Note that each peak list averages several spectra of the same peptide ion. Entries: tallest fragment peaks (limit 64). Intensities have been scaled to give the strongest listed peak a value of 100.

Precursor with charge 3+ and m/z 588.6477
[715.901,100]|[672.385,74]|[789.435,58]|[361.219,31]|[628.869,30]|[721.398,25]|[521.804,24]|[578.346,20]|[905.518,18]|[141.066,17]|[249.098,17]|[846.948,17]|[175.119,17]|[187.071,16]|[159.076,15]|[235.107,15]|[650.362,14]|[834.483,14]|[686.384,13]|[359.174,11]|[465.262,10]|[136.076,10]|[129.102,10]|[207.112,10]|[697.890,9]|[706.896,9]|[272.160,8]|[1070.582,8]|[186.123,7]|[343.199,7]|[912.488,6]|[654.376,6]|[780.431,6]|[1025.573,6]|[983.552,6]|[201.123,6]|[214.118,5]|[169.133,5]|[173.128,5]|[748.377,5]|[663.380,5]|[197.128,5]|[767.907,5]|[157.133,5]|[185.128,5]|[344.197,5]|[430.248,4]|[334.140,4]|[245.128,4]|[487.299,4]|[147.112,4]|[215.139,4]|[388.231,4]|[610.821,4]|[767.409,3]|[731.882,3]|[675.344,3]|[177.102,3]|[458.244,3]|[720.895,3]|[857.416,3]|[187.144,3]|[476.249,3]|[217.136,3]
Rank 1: ADFSSTILSRPIDVSR - 99%
Modified residues: none
Chemical formula: C76H126N22O26
Share of listed intensity explained: 66%
Taxon: Escherichia coli
Order taken from the database: S9-R10, P11-I12, V14-S15
Peak identities:
m/z 159.076: a2
m/z 173.128: internal LS-CO
m/z 175.119: y1
m/z 187.071: b2
m/z 187.144: internal TI-CO
m/z 197.128: internal TI-H2O
m/z 201.123: internal LS
m/z 207.112: internal FS-CO
m/z 215.139: internal TI
m/z 235.107: internal FS
m/z 334.140: b3
m/z 344.197: y3-NH3
m/z 361.219: y3
m/z 465.262: y8++
m/z 476.249: y4
m/z 521.804: y9++
m/z 578.346: y10++
m/z 628.869: y11++
m/z 663.380: y12-H2O++
m/z 672.385: y12++
m/z 686.384: y6
m/z 706.896: y13-H2O++
m/z 715.901: y13++
m/z 780.431: y14-H2O++
m/z 789.435: y14++
m/z 846.948: y15++
m/z 912.488: y8-NH3
m/z 1025.573: y9-NH3

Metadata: Sample origin: Escherichia coli. Precursor fragmentation: HCD.